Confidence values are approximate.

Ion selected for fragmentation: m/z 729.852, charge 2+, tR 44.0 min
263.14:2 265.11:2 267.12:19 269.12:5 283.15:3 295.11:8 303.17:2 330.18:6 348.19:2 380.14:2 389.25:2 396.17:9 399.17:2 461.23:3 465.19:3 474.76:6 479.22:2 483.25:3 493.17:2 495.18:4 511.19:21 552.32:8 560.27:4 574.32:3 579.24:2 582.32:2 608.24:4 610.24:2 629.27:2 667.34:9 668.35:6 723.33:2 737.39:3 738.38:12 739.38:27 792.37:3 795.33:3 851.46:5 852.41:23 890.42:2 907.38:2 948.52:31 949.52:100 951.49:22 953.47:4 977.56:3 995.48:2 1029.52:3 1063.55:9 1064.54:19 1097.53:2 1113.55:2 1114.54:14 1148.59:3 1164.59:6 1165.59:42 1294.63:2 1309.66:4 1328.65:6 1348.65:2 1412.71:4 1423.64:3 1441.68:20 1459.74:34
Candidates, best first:
- MYTDPIADYLTR (secure, 99%)
Elemental formula: C65H99N15O21S | Theoretical neutral mass: 1457.6861 Da | Explained intensity: 29% | Cleavages seen: 8 of 11 | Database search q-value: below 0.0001 | Protein match: Small ribosomal subunit protein uS8 (rpsH, A5FN07) | Order taken from the database: M1-Y2, L10-R12
Explained peaks: y3 (389.25) | y4 (552.32) | y5 (667.34) | y6 (738.38) | y7 (851.46) | y8 (948.52) | y8++ (474.76) | y9 (1063.55) | y10 (1164.59) | b2 (295.11) | b3 (396.17) | b4 (511.19) | b5 (608.24) | b7 (792.37) | b8 (907.38) | y11-H2O (1309.66) | b4-H2O (493.17) | a2 (267.12) | PIADY internal (560.27)

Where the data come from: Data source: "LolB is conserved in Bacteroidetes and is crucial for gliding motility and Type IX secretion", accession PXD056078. Taxon: Flavobacterium johnsoniae. Proteins were subjected to digestion with trypsin. Mass spectrometer: timsTOF Pro.